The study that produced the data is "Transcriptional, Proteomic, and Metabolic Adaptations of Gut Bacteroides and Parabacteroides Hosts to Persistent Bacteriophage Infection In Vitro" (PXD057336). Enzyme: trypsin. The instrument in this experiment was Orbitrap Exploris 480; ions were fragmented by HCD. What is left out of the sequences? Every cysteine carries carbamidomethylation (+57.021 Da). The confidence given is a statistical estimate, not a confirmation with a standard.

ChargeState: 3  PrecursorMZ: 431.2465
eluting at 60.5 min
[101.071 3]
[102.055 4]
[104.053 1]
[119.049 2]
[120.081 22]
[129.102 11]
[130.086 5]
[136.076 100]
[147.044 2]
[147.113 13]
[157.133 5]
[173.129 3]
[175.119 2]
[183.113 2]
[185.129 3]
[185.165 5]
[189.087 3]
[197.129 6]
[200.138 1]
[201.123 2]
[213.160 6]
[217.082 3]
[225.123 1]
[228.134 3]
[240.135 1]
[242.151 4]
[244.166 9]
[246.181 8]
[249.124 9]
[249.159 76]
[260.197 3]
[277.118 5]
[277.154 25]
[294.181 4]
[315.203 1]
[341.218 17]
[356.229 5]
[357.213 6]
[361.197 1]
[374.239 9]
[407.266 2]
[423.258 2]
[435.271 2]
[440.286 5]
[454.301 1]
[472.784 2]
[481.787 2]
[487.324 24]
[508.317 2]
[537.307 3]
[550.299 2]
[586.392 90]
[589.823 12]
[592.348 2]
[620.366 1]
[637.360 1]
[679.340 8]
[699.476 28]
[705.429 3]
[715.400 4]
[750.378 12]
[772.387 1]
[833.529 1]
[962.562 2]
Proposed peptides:
  ISEEKLNALFK, very high
Elemental formula: C59H98N14O18
Precursor mass error: -0.5 ppm
Protein: site-specific DNA-methyltransferase (adenine-specific) (DW075_01165, A0A415G1J1)
Protein positions: 462-472
Organism: Bacteroides xylanisolvens
Residues whose order the peaks leave open: N7-A8
Labelled peaks: y1 at 147.113 | y2 at 294.181 | y3 at 407.266 | y5 at 592.348 | y6 at 705.429 | y7 at 833.529 | y8 at 962.562 | y8^2+ at 481.787 | y10^2+ at 589.823 | b2 at 201.123 | y1-H2O at 129.102 | y1-NH3 at 130.086 | y2-NH3 at 277.154 | y8-H2O^2+ at 472.784 | y9-H2O^2+ at 537.307 | b2-H2O at 183.113 | a2 at 173.129 | immonium E at 102.055 | immonium F at 120.081
Probably co-isolated: IAEDFLR (2+, m/z 432.23): y1 at 175.119 | b2 at 185.129 | y3 at 435.271 | y4 at 550.299 | y5 at 679.340 | y6 at 750.378